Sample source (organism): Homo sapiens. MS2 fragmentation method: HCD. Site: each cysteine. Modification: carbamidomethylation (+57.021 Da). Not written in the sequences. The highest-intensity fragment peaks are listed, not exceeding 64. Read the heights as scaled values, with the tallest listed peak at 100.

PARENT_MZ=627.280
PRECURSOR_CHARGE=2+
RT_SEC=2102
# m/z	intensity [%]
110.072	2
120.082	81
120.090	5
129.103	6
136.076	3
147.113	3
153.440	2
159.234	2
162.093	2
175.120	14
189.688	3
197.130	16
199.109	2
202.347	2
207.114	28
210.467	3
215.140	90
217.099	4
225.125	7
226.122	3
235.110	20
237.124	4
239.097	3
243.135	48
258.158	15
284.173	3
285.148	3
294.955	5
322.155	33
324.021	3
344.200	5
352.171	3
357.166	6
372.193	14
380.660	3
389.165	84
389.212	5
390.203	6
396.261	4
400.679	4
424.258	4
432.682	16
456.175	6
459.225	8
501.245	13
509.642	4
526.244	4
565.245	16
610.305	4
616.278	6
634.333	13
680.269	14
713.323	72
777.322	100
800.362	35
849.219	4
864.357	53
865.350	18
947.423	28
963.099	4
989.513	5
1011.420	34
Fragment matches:
175.120,y1
322.155,y2
565.245,y4
680.269,y5
777.322,y6
389.165,y6(2+)
864.357,y7
432.682,y7(2+)
1011.420,y8
243.135,b2
390.203,b3
258.158,y2-CH4SO
501.245,y4-CH4SO
713.323,y6-CH4SO
357.166,y6-CH4SO(2+)
400.679,y7-CH4SO(2+)
947.423,y8-CH4SO
225.125,b2-H2O
372.193,b3-H2O
459.225,b4-H2O
215.140,a2
207.114,int(FS-CO)
217.099,int(FS-H2O)
235.110,int(FS)
456.175,int(PDQD)
120.082,F immonium
Likeliest peptide: ELFSPDQDM(ox)R
Confidence: 0.99
Next best: none
PTMs: oxidation on M9; Chemical formula: C52H80N14O20S; Theoretical neutral mass: 1252.5394 Da; Bond coverage: 7 of 9; Stretches of unproven order: E1-L2, Q7-D8